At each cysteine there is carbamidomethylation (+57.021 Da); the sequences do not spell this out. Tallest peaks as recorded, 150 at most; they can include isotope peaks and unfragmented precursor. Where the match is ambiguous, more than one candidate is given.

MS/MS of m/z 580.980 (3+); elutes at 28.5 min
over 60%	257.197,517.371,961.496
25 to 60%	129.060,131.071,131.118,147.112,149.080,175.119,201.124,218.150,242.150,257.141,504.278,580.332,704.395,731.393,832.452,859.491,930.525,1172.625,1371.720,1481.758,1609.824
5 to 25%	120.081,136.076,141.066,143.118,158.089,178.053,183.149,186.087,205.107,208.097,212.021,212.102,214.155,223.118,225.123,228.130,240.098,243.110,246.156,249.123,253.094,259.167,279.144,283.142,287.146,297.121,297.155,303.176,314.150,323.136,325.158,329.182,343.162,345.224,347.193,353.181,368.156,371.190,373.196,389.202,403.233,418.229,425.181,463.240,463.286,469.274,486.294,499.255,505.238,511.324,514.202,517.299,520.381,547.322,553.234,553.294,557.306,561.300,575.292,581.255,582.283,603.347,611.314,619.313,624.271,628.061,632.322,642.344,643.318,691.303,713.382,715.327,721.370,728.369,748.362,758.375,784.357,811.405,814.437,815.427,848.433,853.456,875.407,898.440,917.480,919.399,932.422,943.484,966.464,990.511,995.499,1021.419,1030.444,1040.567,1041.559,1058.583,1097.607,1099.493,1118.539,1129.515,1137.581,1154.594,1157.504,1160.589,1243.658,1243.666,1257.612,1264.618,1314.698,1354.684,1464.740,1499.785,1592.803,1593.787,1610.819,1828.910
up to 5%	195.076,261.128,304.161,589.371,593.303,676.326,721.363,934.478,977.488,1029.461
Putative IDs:
1. IQQGAANQAKVDVAEAK | firm
Formula: C73H125N23O26
Calculated monoisotopic mass: 1739.9166 Da
Cleavages seen: 15 of 16
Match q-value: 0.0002
Observed mass: 1739.918 Da
Peak labels:
  147.11 y(1)+
  201.12 y(2)-NH3+
  214.16 a(2)+
  218.15 y(2)+
  225.12 b(2)-NH3+
  242.15 b(2)+
  329.18 y(3)-H2O+
  347.19 y(3)+
  353.18 b(3)-NH3+
  371.19 int(VAEA)
  418.23 y(4)+
  517.30 y(5)+
  632.32 y(6)+
  713.38 y(7)-H2O+
  731.39 y(7)+
  811.41 b(8)+
  859.49 y(8)+
  930.53 y(9)+
  1040.57 y(10)-H2O+
  1058.58 y(10)+
  1172.63 y(11)+
  1243.67 y(12)+
  1314.70 y(13)+
  1354.68 y(14)-NH3+
  1371.72 y(14)+
  1481.76 y(15)-H2O+
  1499.79 y(15)+
  1609.82 y(16)-H2O+
  1610.82 y(16)-H2O+ 13C
Further peaks fit a co-eluting peptide: TVEQTVTVER, charge 2, m/z 581.31; its peaks: y(1)+ 175.12, y(2)+ 304.16, y(3)+ 403.23, y(4)+ 504.28, y(5)+ 603.35, y(6)+ 704.40, y(7)+ 832.45, y(8)+ 961.50

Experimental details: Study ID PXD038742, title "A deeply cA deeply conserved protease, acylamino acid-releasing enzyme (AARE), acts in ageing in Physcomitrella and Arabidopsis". Sample conditions: organism: Physcomitrella patens. Digested with trypsin. The experiment used Q Exactive as its mass spectrometer.